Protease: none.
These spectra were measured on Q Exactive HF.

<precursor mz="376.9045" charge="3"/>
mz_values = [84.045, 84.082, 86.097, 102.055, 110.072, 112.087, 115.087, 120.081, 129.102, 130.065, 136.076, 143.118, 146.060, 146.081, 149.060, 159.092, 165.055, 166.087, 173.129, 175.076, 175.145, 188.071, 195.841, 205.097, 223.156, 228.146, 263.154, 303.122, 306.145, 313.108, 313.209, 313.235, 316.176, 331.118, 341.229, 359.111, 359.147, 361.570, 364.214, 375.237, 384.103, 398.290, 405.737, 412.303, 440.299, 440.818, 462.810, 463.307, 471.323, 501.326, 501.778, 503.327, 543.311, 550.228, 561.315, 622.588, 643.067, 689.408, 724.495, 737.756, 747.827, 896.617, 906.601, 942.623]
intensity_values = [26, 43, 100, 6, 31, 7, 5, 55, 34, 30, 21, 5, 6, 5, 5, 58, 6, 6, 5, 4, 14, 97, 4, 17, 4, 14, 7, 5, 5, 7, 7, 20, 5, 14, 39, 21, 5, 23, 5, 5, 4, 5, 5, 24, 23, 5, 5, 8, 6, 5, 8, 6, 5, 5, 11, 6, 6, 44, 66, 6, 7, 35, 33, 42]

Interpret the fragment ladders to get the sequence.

The precursor at m/z 376.9045 with charge 3+ has a neutral mass of 1127.692 Da.

y ions: C-terminus first, starting mass water plus a proton (19.018):
y1 205.097: +186.079 = W
y2 306.145: +101.048 = T
y4 561.315: +255.170 = a gap that could be R + V
y5 689.408: +128.093 = K
End of the y ladder to MH+: 439.29 = an unresolved gap

b ladder, starting at 1.007 for a proton, read from the N-terminus:
b2 228.146: +227.139 = a gap that could be A + R, or L/I + N, or Q + V
b3 341.229: +113.083 = L/I
b4 440.299: +99.070 = V
b6 724.495: +284.196 = a gap that could be K + R
What remains between the final b ion and the whole peptide (MH+, less water)? 386.19 = an unresolved gap

The complement of y 561.315 lies 156.10 from b 724.495: R
The complement of y 306.145 lies 99.07 from b 724.495: V

That gives <gap 227.139>LVKRVTW; these steps do not settle the rest. Each L may be isoleucine.

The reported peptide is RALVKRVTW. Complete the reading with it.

227.139: RA, 227.138 by calculation
Peptide mass: 1127.693 Da (calculated).

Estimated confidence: confident, 99%
Peak labels: 205.097 (y1 +W) | 306.145 (y2 +T) | 561.315 (y4 +RV) | 689.408 (y5 +K) | 228.146 (b2 +RA) | 341.229 (b3 +L) | 440.299 (b4 +V) | 724.495 (b6 +KR) | 462.810 (b8(2+) +VT) | 906.601 (b8-18) | 313.235 (a3) | 412.303 (a4) | 84.082 (immonium K-17) | 86.097 (immonium L/I) | 112.087 (immonium R-17) | 159.092 (immonium W)